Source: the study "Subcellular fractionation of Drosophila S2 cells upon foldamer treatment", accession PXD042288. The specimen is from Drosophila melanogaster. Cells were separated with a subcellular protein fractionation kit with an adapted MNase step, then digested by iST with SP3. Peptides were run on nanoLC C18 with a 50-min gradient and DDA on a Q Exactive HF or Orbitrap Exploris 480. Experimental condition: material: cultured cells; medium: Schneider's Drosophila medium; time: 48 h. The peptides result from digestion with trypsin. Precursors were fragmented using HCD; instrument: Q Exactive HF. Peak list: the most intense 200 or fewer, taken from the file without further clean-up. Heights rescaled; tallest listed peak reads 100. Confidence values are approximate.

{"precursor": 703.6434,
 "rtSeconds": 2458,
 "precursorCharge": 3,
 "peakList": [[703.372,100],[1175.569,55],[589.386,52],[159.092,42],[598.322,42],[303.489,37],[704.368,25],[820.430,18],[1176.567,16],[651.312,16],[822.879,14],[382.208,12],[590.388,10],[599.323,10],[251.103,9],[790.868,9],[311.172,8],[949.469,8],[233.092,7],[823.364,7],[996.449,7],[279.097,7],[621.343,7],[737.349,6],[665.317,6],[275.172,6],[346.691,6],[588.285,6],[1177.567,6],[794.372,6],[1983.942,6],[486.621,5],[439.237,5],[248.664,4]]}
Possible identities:
- YDWGNGSGYLM[Oxidation]NHPPEQK: 0.90
Share of listed intensity explained: 27%; Cleavages seen: 8 of 17; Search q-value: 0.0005; Residues the ladder does not order: Y1-D2, G6-S7, G8-L10, M11-H13, P14-E16, Q17-K18
Ions assigned: 159.092 (immonium W); 251.103 (a_2); 275.172 (y_2); 279.097 (b_2); 598.322 (y_5); 599.323 (y_5 13C); 665.317 (y_11²⁺); 737.349 (y_13²⁺); 794.372 (y_14²⁺); 822.879 (y_15²⁺); 996.449 (y_8)